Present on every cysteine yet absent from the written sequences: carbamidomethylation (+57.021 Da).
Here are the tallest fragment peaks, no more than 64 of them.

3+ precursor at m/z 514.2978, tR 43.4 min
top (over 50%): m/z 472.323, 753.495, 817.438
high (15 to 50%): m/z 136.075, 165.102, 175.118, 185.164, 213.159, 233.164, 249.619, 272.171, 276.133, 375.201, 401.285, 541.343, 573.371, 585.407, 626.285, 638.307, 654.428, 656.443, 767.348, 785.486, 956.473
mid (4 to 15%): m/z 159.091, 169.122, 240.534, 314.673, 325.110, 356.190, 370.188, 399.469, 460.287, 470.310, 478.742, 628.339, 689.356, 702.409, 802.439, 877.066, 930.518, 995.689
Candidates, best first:
1) KRDDLQEAIALLR (firm, 99%)
Mods: none
Elemental formula: C66H117N21O21
Share of listed intensity explained: 29%
Bonds covered: 7 of 12
Residues whose order the peaks leave open: K1-L5
Identified fragments: 175.12: y1 | 249.62: b4-NH3²⁺ | 314.67: b5²⁺ | 370.19: b6-NH3²⁺ | 401.29: y3 | 472.32: y4 | 478.74: b8²⁺ | 585.41: y5 | 628.34: b5 | 656.44: y6 | 785.49: y7 | 956.47: b8
Looks chimeric with: FQVLAPVVR, 2+, precursor 514.82. Ions: 276.13: b2 | 375.20: b3 | 470.31: y4 | 541.34: y5 | 654.43: y6 | 753.50: y7

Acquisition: Enzymatic digestion was performed using trypsin. MS2 spectra: HCD, acquired on Orbitrap Fusion Lumos.